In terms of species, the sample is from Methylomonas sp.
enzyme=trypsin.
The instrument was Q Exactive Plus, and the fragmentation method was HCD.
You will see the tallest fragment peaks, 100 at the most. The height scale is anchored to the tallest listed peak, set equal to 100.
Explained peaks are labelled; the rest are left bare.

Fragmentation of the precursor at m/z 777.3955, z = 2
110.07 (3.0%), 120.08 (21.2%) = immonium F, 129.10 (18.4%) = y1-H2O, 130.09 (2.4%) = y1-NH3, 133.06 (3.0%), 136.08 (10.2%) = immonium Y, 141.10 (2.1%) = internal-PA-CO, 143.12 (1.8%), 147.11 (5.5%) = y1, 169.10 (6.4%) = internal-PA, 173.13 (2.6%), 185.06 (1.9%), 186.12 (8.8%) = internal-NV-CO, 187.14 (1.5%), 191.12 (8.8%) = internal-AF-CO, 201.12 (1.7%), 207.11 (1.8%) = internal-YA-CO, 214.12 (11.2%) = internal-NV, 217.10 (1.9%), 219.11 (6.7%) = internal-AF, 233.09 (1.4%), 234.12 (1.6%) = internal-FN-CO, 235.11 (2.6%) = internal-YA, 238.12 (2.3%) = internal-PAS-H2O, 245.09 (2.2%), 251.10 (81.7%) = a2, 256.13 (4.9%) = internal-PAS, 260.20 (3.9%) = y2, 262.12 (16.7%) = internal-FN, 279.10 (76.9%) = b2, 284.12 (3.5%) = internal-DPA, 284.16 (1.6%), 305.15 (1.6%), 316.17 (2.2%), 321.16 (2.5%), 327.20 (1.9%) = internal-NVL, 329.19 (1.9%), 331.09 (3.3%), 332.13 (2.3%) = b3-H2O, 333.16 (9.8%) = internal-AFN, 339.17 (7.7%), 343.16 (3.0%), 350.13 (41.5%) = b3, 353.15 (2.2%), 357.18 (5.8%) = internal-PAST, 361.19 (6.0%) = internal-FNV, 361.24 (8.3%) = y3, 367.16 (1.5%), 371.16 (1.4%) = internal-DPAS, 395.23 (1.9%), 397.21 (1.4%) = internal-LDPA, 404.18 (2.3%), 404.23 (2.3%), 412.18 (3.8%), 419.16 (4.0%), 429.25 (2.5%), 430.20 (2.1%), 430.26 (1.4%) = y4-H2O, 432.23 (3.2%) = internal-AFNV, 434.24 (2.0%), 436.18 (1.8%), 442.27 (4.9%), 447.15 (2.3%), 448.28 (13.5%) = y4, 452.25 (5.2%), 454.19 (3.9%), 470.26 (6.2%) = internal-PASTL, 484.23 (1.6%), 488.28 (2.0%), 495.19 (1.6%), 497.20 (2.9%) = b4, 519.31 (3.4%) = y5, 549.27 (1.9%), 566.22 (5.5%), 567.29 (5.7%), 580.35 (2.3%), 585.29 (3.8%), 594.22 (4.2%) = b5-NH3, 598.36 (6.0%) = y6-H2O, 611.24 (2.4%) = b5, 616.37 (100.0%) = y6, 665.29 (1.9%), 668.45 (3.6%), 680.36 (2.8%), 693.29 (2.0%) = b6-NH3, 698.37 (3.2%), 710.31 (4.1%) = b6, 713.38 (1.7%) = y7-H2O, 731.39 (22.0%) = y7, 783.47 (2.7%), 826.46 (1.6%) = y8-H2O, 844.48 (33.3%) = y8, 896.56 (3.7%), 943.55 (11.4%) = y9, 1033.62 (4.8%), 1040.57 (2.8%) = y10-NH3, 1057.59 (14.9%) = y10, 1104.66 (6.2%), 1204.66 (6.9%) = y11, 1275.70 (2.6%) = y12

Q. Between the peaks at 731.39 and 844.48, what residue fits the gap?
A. A difference of 113.09 is observed; it matches leucine or isoleucine (L/I), residue mass 113.08.

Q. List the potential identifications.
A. DYAFNVLDPASTLK (almost certain)

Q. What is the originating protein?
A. Protein HflK (A1332_04455, A0A177LVZ8, Methylomonas methanica), residues 165 to 178; it is shared, with other genes numbering 4.

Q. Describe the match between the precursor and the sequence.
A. The m/z calculates to 777.3959, so the error is -0.6 ppm.